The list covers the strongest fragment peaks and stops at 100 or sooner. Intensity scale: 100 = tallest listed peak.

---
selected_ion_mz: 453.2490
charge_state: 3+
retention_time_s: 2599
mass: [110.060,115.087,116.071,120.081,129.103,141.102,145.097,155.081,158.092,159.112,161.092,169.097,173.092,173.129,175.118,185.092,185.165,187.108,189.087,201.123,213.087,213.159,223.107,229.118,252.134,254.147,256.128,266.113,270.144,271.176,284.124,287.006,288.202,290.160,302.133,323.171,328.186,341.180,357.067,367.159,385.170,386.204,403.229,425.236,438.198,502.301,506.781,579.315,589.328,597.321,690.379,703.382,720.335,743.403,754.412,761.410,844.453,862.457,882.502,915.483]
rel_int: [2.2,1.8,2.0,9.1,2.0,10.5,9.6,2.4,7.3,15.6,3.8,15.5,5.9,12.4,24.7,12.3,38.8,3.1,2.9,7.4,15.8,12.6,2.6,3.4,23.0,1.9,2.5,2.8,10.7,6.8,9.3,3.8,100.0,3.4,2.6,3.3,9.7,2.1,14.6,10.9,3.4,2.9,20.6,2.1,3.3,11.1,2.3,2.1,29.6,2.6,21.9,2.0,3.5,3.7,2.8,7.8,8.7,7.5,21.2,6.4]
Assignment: VIDPATATSVDLR - 99%
Precursor error: +0.2 ppm
Bond coverage: 11 of 12
Precursor neutral mass: 1356.725 Da
Order taken from the database: V1-I2
Peaks accounted for: 288.202 is y2, 185.165 is a2, 589.328 is y5, 175.118 is y1, 252.134 is int. PAT-H2O, 690.379 is y6, 403.229 is y3, 213.087 is int. DP, 159.112 is int. SV-CO, 169.097 is int. PA, 213.159 is b2, 185.092 is int. DP-CO, 502.301 is y4, 270.144 is int. PAT, 141.102 is int. PA-CO, 328.186 is b3, 145.097 is int. AT-CO, 284.124 is int. DPA, 844.453 is y8-H2O, 761.410 is y7, 862.457 is y8, 201.123 is int. ID-CO, 158.092 is y1-NH3, 271.176 is y2-NH3, 915.483 is y9-H2O, 173.092 is int. AT, 161.092 is int. TS-CO, 743.403 is y7-H2O, 229.118 is int. ID, 385.170 is int. DPAT, 187.108 is int. SV, 386.204 is y3-NH3, 189.087 is int. TS, 302.133 is int. SVD, 597.321 is b6, 155.081 is int. AT-H2O, 579.315 is b6-H2O, 425.236 is b4, 341.180 is int. PATA

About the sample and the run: The sample was taken from Homo sapiens. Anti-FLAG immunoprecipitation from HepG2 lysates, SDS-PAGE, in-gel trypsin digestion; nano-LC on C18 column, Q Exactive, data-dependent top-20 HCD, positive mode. Sample conditions: strain: HepG2; material: cells; genotype: FLAG-tagged Fam20C overexpression; extract: anti-FLAG immunoprecipitation, in-gel digest. Proteins were subjected to digestion with trypsin. Fragmentation by HCD; spectra measured on Q Exactive.